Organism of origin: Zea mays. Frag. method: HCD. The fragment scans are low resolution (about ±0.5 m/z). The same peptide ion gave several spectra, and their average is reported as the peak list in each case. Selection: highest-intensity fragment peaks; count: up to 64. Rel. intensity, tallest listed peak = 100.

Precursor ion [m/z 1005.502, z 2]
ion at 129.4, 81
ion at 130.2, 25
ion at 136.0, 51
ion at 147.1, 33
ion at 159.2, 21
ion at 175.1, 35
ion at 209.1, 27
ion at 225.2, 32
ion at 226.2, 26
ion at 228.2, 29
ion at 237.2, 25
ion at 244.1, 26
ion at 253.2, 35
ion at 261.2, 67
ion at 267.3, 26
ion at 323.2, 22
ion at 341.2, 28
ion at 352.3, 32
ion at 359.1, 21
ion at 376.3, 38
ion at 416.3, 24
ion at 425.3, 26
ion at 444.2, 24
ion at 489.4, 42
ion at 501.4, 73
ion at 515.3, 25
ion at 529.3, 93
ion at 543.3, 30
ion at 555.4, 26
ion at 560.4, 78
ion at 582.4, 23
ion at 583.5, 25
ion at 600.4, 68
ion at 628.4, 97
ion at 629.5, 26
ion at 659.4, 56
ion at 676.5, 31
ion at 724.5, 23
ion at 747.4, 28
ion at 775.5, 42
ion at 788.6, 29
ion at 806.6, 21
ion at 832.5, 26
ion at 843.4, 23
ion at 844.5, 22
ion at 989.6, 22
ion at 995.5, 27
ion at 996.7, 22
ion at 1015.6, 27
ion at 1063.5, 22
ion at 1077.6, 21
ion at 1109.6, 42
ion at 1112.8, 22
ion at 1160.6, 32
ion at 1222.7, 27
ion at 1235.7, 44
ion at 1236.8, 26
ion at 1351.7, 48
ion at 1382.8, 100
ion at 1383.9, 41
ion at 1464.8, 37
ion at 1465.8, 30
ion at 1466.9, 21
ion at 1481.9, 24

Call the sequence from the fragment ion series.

The neutral mass of the precursor (m/z 1005.502, 2+) is 2008.989 Da.

Series: y; read from: C-terminus; start: water plus a proton (19.018):
y1 147.1: +128.1 = K/Q
y2 261.2: +114.1 = N
y3 376.3: +115.1 = D
y4 489.4: +113.1 = L/I
y5 560.4: +71.0 = A
y6 659.4: +99.0 = V
y7 788.6: +129.2 = E
y9 1015.6: +227.0 = a gap (could be A + R, or K/Q + V, or L/I + N, in either order)
y11 1235.7: +220.1 = a gap (could be G + Y, in either order)
y12 1382.8: +147.1 = F
y13 1481.9: +99.1 = V
Remainder from the last y ion to MH+: 528.1 = a stretch that the mass alone does not identify

Reading from the N-terminal end, the b series starts at a proton (1.007):
b? 529.3: +528.3 = a stretch that the mass alone does not identify
b? 628.4: +99.1 = V
b? 775.5: +147.1 = F
b? 832.5: +57.0 = G
b? 995.5: +163.0 = Y
b? 1109.6: +114.1 = N
b? 1222.7: +113.1 = L/I
b? 1351.7: +129.0 = E

Result: {528.3}VFGYNLEVALDN(K/Q), incomplete where a mass is shown. Any L could be I.

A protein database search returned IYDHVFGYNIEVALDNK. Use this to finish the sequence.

IYDH accounts for the 528.3 gap (calc. 528.233).
Total: 2008.989 Da calculated, 2008.989 Da from the precursor.

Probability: 99%
Fragment matches: 1382.8 -> y12; 628.4 -> b5; 529.3 -> b4; 560.4 -> y5; 600.4 -> a5; 261.2 -> y2; 659.4 -> y6; 136.0 -> imm. Y; 1351.7 -> b11; 1235.7 -> y11; 489.4 -> y4; 775.5 -> b6; 1109.6 -> b9; 1383.9 -> y12+i; 376.3 -> y3; 147.1 -> y1; 676.5 -> b11(2+); 543.3 -> y5-NH3; 788.6 -> y7; 747.4 -> a6; 1222.7 -> b10; 995.5 -> b8; 1015.6 -> y9; 555.4 -> b9(2+); 1236.8 -> y11+i; 244.1 -> y2-NH3; 832.5 -> b7; 629.5 -> b5+i; 1481.9 -> y13; 359.1 -> y3-NH3